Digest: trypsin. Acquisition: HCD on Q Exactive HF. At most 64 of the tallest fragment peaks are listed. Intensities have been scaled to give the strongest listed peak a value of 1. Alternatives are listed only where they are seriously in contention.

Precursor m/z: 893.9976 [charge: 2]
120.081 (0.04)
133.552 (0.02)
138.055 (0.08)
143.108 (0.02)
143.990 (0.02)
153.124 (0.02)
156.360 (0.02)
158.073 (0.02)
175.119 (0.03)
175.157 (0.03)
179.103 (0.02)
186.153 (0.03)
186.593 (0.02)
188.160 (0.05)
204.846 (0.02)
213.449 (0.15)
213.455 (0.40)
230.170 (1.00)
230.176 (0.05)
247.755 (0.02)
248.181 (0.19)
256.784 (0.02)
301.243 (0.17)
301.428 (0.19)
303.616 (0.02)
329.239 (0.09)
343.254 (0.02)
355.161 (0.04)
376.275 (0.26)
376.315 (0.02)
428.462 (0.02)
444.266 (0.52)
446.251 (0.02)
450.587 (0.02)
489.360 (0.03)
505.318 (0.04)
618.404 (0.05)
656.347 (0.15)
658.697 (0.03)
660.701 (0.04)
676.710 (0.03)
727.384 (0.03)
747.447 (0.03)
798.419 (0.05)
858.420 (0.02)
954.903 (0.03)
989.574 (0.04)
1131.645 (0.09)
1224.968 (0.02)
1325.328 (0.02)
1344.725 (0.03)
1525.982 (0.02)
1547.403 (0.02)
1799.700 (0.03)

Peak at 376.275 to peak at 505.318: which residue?
The match is glutamate (E): gap 129.043, residue mass 129.043.

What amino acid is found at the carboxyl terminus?
K (lysine).

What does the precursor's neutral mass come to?
First m/z − 1.00728, then × 2: 1785.981 Da.

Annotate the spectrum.
| m/z | ion |
|---|---|
| 376.275 | y1 |
| 505.318 | y2 |
| 618.404 | y3 |
| 747.447 | y4 |
| 989.574 | y6 |
| 1131.645 | y8 |
| 329.239 | b1 |
| 444.266 | b2 |
| 656.347 | b4 |
| 727.384 | b5 |
| 798.419 | b6 |
| 301.243 | a1 |
| 355.161 | int. PDAA |
| 230.170 | intact tag |

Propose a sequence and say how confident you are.
(tmt)-VDPDAALEELEK(tmt) (99%)

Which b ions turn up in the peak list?
b1, b2, b4, b5 and b6.

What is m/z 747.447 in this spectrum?
Ion: y4. m/z: 747.447. Corresponds to the last 4 residues (ELEK), charge 1+.